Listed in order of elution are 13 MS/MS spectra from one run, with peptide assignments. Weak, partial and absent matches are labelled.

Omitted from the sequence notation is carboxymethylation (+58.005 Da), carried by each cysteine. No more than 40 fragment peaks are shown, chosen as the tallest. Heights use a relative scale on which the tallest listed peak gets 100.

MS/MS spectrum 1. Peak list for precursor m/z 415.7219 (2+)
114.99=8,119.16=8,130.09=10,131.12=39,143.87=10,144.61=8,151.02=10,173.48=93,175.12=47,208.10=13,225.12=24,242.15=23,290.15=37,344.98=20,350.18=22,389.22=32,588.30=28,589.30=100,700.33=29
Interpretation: LQAEVN(+0.98)R
Estimated confidence: 99%
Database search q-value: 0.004; Stretches of unproven order: L1-Q2, A3-E4
Assigned peaks: y1+ = 175.12, b2-NH3+ = 225.12, b2+ = 242.15, y2+ = 290.15, y6-H2O++ = 350.18, y3+ = 389.22, y5+ = 589.30, y6-NH3+ = 700.33

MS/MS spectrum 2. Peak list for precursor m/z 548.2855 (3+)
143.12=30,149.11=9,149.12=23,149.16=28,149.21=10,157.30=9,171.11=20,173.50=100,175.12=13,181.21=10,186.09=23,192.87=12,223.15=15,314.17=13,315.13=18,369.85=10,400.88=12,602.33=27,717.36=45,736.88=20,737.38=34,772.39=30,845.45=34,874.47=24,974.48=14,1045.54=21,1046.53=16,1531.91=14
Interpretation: VANAELAEKN(+0.98)ANLER
Estimated confidence: 95%
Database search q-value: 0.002; Stretches of unproven order: N3-L6, A11-E14
Assigned peaks: a2+ = 143.12, b2+ = 171.11, y1+ = 175.12, internal AN = 186.09, internal AEL = 314.17, internal NAE = 315.13, y5+ = 602.33, y6+ = 717.36, y13++ = 736.88, y13++ isotope = 737.38, y14++ = 772.39, y7+ = 845.45, y8+ = 974.48, y9+ = 1045.54

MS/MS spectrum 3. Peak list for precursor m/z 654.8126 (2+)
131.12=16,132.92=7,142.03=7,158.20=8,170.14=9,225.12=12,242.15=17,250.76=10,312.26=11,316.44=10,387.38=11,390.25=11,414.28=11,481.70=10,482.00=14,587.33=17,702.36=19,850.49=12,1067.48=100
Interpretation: IQSDYDNLNAR
Estimated confidence: 90%
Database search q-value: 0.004; Stretches of unproven order: I1-Q2, S3-Y5, N7-R11
Assigned peaks: b2-NH3+ = 225.12, b2+ = 242.15, y5+ = 587.33, y6+ = 702.36, y9+ = 1067.48

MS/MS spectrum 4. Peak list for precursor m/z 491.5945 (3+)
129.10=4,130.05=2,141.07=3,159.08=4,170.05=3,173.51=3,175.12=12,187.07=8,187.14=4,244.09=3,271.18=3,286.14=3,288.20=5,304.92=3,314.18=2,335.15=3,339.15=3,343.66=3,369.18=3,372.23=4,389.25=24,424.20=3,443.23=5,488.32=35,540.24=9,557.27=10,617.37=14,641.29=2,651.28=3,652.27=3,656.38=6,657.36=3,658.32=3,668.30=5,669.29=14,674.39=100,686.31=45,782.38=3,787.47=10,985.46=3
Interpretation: KNAENELGEVTVR(+14.02)
Estimated confidence: 45%
Not ruled out: something unlisted (confidence 55%)
Assigned peaks: internal GE-CO = 159.08, internal GE = 187.07, internal EN = 244.09, y2-NH3+ = 271.18, internal GEV = 286.14, y2+ = 288.20, b3+ = 314.18, b6-NH3++ = 335.15, b6++ = 343.66, y3-NH3+ = 372.23, y3+ = 389.25, b4+ = 443.23, y4+ = 488.32, b5-NH3+ = 540.24, b5+ = 557.27, y5+ = 617.37, y6-H2O+ = 656.38, y6-NH3+ = 657.36, a6+ = 658.32, b6-H2O+ = 668.30, b6-NH3+ = 669.29, y6+ = 674.39, b6+ = 686.31, y7+ = 787.47, b9+ = 985.46

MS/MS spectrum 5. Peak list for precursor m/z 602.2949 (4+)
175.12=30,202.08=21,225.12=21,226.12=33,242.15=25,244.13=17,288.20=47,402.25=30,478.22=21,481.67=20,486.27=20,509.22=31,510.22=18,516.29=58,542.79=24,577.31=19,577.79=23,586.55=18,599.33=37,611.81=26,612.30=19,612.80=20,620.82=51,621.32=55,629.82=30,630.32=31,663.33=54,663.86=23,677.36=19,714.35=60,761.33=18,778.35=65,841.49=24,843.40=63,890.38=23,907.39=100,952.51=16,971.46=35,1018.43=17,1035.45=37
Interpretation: DKNKLEIQN(+0.98)SSIQEDM(+15.99)NNLR
Estimated confidence: 65%
Not ruled out: DKNKLEIQ(+0.98)NSSIQEDM(+15.99)NNLR (confidence 20%); something unlisted (confidence 15%)
Assigned peaks, assuming the first: y1+ = 175.12, b2-H2O+ = 226.12, internal IQ = 242.15, b2+ = 244.13, y2+ = 288.20, y3+ = 402.25, b4+ = 486.27, y8-H2O++ = 509.22, y4+ = 516.29, b9++ = 542.79, b10-H2O++ = 577.31, b10-NH3++ = 577.79, y5-CH4SO+ = 599.33, b11-H2O++ = 620.82, b11-H2O++ isotope = 621.32, b11++ = 629.82, b11++ isotope = 630.32, y5+ = 663.33, b12-H2O++ = 677.36, y6-CH4SO+ = 714.35, y6-NH3+ = 761.33, y6+ = 778.35, b7+ = 841.49, y7-CH4SO+ = 843.40, y7-NH3+ = 890.38, y7+ = 907.39, b8-NH3+ = 952.51, y8-CH4SO+ = 971.46, y8-NH3+ = 1018.43, y8+ = 1035.45

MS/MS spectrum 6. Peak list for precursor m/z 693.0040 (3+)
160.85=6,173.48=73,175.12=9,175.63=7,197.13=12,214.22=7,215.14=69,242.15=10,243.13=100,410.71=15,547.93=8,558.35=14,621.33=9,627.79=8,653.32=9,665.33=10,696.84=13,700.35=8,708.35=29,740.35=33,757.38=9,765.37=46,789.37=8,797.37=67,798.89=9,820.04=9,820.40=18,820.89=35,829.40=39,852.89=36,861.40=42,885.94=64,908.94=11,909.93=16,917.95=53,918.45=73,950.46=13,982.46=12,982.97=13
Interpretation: LEIQNSSIQEDM(+15.99)N(+0.98)NLRR
Estimated confidence: 85%
Not ruled out: LEIQNSSIQEDM(+15.99)NN(+0.98)LRR (confidence 10%)
Positional isomers that this scan does not fully resolve.
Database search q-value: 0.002; Stretches of unproven order: I8-D11, M12-N13, N14-R16
Assigned peaks, assuming the first: y1+ = 175.12, a2+ = 215.14, internal IQ = 242.15, b2+ = 243.13, y6++ = 410.71, y4+ = 558.35, y10++ = 653.32, y11++ = 696.84, y12-CH4SO++ = 708.35, y12++ = 740.35, y13-CH4SO++ = 765.37, y13++ = 797.37, y14-CH4SO++ = 829.40, y14-NH3++ = 852.89, y14++ = 861.40, y15-CH4SO++ = 885.94, y15-H2O++ = 908.94, y15++ = 917.95, y15++ isotope = 918.45, y16++ = 982.46

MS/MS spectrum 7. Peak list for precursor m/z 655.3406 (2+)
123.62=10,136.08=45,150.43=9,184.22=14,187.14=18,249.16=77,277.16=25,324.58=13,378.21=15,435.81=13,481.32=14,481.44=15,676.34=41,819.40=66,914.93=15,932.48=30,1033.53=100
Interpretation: YITLE(+14.02)NTSAQR
Estimated confidence: 40%
Not ruled out: something unlisted (confidence 60%)
Assigned peaks: imm(Y) = 136.08, a2+ = 249.16, b2+ = 277.16, b3+ = 378.21, y6+ = 676.34, y7+ = 819.40, y8+ = 932.48, y9+ = 1033.53

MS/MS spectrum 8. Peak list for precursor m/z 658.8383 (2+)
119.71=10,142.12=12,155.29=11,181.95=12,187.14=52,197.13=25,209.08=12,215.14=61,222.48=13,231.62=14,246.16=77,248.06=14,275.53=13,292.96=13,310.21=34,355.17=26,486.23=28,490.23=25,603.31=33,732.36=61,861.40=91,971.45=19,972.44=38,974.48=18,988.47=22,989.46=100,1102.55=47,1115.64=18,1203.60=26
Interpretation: ITIQQ(+0.98)ELEDAR
Estimated confidence: 99%
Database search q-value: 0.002; Stretches of unproven order: E8-D9, A10-R11
Assigned peaks: a2+ = 187.14, b2-H2O+ = 197.13, b2+ = 215.14, y2+ = 246.16, b3-H2O+ = 310.21, y8-H2O++ = 486.23, y4+ = 490.23, y5+ = 603.31, y6+ = 732.36, y7+ = 861.40, y8-H2O+ = 971.45, y8-NH3+ = 972.44, y8+ = 989.46, y9+ = 1102.55, y10+ = 1203.60

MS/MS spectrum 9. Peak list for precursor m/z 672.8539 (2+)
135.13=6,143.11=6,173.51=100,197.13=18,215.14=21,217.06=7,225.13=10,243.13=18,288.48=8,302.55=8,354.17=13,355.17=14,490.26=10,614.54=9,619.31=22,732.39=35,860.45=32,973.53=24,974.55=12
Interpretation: ELELQLEE(+14.02)ATR
Estimated confidence: 80%
Not ruled out: something unlisted (confidence 20%)
Assigned peaks: a2+ = 215.14, b2-H2O+ = 225.13, b2+ = 243.13, b3-H2O+ = 354.17, y4+ = 490.26, y5+ = 619.31, y6+ = 732.39, y7+ = 860.45, y8+ = 973.53

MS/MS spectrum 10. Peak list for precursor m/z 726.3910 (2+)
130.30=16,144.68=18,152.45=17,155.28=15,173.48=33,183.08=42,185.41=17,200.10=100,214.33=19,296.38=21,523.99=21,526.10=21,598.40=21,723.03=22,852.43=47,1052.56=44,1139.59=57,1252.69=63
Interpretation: AQLSSLS(+27.99)ATYAALK
Estimated confidence: 20%
Not ruled out: AQLSSLSAT(+27.99)YAALK (confidence 15%); something unlisted (confidence 65%)
Positional isomers that this scan does not fully resolve.
Assigned peaks, assuming the first: b2-NH3+ = 183.08, b2+ = 200.10, y8+ = 852.43, y10+ = 1052.56, y11+ = 1139.59, y12+ = 1252.69

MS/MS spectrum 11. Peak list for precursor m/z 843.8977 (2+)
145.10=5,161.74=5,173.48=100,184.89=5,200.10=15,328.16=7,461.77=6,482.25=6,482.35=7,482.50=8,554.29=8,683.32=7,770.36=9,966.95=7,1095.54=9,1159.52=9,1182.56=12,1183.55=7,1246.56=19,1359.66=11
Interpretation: GAAQLSEM(+15.99)ISEYE(+14.02)TK
Estimated confidence: 80%
Not ruled out: GAAQLSEM(+15.99)ISE(+14.02)YETK (confidence 10%); something unlisted (confidence 10%)
Positional isomers that this scan does not fully resolve.
Assigned peaks, assuming the first: b3+ = 200.10, b4+ = 328.16, y4+ = 554.29, y5+ = 683.32, y6+ = 770.36, y9+ = 1159.52, y10-CH4SO+ = 1182.56, y10+ = 1246.56, y11+ = 1359.66

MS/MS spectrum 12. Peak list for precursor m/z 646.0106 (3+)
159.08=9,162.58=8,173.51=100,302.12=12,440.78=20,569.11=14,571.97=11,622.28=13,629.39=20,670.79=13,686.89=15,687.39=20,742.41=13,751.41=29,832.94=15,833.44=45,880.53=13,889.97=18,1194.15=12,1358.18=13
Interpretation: SALYEDTYIPE(+14.02)VIRPR
Estimated confidence: 30%
Not ruled out: something unlisted (confidence 70%)
Assigned peaks: b2+ = 159.08, y7++ = 440.78, y11++ = 686.89, y11++ isotope = 687.39, y12++ = 751.41, b14++ = 832.94, y7+ = 880.53

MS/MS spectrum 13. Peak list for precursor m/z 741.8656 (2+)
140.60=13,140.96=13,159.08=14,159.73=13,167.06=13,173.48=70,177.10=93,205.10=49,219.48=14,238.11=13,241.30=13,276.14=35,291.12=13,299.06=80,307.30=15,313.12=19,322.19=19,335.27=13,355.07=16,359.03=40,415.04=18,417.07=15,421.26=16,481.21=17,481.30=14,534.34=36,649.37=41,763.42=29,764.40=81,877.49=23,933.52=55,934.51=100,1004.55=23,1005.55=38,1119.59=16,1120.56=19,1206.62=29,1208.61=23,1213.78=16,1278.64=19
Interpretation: GFASDAGIN(+0.98)DLVFR
Estimated confidence: 99%
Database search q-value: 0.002; Stretches of unproven order: G1-F2, F13-R14
Assigned peaks: internal AS = 159.08, a2+ = 177.10, b2+ = 205.10, b3+ = 276.14, y2+ = 322.19, y3+ = 421.26, y4+ = 534.34, y5+ = 649.37, y6+ = 764.40, y7+ = 877.49, y8+ = 934.51, y9+ = 1005.55, y10+ = 1120.56, y12+ = 1278.64

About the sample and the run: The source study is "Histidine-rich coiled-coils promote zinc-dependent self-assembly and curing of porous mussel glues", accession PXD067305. Organism of origin: Mytilus edulis. Gel bands reduced with DTT, alkylated with iodoacetic acid, trypsin digested; nano-LC on Acclaim PepMap C18, 3 h 2-35% acetonitrile gradient; Orbitrap Fusion, MS1 120,000 resolution, HCD MS2 at top speed. Enzymatic digestion was performed using trypsin. Acquired on Orbitrap Fusion.